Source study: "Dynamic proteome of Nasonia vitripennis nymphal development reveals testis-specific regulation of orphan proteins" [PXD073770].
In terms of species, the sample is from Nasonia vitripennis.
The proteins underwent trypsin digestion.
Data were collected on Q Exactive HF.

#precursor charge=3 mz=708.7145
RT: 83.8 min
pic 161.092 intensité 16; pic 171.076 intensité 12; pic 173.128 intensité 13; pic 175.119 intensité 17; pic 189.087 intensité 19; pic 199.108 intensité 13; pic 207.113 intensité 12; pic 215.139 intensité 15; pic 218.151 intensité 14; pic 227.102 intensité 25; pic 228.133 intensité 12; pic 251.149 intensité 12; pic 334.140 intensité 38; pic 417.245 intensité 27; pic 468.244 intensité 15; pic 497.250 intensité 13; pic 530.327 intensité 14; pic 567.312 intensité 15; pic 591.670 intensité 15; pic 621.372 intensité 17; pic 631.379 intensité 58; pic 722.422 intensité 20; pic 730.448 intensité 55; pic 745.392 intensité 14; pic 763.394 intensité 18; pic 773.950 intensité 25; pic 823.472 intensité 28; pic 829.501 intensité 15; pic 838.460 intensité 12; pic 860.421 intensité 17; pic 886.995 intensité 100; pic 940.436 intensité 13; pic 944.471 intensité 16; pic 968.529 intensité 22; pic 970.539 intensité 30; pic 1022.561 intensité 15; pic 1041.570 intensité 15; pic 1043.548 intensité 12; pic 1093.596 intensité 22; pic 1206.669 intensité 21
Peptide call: no peptide assigned